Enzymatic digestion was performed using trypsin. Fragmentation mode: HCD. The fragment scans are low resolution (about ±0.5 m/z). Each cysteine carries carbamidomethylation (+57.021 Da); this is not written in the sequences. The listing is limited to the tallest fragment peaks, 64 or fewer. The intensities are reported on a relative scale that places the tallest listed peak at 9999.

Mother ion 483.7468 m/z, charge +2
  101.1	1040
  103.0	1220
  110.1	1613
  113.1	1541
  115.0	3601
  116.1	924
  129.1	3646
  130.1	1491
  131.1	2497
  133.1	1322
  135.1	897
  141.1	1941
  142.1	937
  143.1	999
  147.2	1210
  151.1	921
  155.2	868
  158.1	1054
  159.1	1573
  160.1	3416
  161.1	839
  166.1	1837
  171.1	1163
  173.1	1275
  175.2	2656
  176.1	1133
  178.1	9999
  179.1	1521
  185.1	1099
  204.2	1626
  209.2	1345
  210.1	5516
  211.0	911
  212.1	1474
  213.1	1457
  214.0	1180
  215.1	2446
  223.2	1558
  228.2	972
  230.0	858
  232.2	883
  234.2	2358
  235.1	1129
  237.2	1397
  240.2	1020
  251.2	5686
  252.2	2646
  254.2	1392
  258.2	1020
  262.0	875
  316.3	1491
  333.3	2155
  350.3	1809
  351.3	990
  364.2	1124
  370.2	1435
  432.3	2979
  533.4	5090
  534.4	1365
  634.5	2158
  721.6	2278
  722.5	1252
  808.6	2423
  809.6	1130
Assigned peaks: 175.2 (y1+) | 232.2 (y2+) | 432.3 (y4+) | 533.4 (y5+) | 721.6 (y7+) | 808.6 (y8+) | 159.1 (b2+) | 141.1 (b2-H2O+) | 228.2 (b3-H2O+) | 131.1 (a2+) | 333.3 (y3+ or b4+) | 634.5 (y6+ or b7+) | 534.4 (y5+ M+1) | 722.5 (y7+ M+1) | 809.6 (y8+ M+1)
Putative peptide: GTSSTTVTGR 99%
PTMs: none; Elemental formula: C37H67N13O17; Theoretical neutral mass: 965.4778 Da; Error: +1.3 ppm; Intensity explained: 26%; Residues whose order the peaks leave open: G1-T2, S4-T5, V7-T8